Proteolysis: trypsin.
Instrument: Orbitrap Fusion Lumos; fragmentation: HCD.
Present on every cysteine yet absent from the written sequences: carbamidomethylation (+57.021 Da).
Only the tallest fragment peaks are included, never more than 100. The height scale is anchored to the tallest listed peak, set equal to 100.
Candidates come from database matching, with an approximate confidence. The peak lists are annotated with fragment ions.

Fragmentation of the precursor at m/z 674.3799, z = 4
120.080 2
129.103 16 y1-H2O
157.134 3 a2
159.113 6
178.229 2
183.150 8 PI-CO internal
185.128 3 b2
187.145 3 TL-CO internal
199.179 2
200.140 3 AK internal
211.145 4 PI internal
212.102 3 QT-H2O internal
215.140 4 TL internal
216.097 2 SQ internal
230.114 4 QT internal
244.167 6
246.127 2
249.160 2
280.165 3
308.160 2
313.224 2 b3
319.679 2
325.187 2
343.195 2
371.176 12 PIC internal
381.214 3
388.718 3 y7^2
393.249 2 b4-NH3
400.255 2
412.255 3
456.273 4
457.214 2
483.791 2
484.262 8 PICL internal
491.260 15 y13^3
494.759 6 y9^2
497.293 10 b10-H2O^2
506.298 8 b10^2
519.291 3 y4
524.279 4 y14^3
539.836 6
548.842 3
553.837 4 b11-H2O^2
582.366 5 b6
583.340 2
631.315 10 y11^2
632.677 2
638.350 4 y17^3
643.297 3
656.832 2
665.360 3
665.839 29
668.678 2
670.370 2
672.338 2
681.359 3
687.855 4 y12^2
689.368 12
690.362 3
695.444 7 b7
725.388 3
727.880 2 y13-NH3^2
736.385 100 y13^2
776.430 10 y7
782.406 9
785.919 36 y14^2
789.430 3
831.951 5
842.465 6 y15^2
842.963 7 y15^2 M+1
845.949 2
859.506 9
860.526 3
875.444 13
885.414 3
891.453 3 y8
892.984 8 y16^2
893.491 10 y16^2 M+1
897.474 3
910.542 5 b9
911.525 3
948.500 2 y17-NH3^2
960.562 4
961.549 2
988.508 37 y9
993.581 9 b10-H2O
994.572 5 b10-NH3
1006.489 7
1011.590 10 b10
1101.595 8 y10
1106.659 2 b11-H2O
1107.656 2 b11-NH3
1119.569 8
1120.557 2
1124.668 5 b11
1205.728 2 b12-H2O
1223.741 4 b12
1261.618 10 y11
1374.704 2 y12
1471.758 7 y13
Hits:
1. LAKPATLSQTIVPICLPDSGLSERK 0.99
Mods: only the fixed ones
Elemental formula: C118H204N32O37S
Calculated monoisotopic mass: 2693.4786 Da
Matched intensity: 69%
Bonds covered: 16 of 24
Neutral mass: 2693.490 Da